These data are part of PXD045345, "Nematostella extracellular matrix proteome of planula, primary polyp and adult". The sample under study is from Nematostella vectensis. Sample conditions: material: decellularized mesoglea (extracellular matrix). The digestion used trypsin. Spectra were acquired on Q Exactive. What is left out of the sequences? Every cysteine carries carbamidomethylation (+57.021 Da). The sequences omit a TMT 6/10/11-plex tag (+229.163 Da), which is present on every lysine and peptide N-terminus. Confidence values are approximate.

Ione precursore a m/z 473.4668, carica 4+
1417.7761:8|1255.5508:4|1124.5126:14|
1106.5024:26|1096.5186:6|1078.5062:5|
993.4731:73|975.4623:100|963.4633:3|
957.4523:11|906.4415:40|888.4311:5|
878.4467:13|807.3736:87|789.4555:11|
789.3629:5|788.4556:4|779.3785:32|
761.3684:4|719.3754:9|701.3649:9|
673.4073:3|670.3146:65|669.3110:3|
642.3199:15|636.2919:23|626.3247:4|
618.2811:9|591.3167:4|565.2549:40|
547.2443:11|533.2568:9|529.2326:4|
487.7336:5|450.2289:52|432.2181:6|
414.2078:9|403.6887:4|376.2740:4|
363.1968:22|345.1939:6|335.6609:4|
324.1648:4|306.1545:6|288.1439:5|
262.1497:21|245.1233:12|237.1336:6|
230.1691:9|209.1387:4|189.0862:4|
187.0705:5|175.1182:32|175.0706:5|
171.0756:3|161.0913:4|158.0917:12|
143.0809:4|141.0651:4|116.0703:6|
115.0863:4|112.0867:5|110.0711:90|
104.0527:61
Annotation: 104.0527 [imm M], 110.0711 [imm H], 112.0867 [imm R-NH3], 158.0917 [y1-NH3], 161.0913 [int(ST-CO)], 171.0756 [int(ST-H2O)], 175.1182 [y1], 187.0705 [int(AD)], 189.0862 [int(ST)], 209.1387 [int(HV-CO)], 230.1691 [intact tag], 237.1336 [int(HV)], 245.1233 [y2-NH3], 262.1497 [y2], 306.1545 [int(HVS-H2O)], 324.1648 [int(HVS)], 335.6609 [b4(2+)], 345.1939 [b1], 363.1968 [y3], 432.2181 [y4-H2O], 450.2289 [y4], 533.2568 [b3], 547.2443 [y5-H2O], 565.2549 [y5], 618.2811 [y6-H2O], 636.2919 [y6], 642.3199 [a4], 670.3146 [b4], 779.3785 [a5], 789.3629 [b5-H2O], 807.3736 [b5], 878.4467 [a6], 888.4311 [b6-H2O], 906.4415 [b6], 975.4623 [b7-H2O], 993.4731 [b7], 1096.5186 [a8], 1106.5024 [b8-H2O], 1124.5126 [b8], 1255.5508 [b9]
ID: DMGHHVSMMADSTSR
Confidence: very high
Modified residues: only the fixed ones | Chemical formula: C72[13C]4H124N23[15N]O26S3 | Share of listed intensity explained: 88% | Bond coverage: 13 of 14 | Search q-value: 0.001 | Species: Nematostella vectensis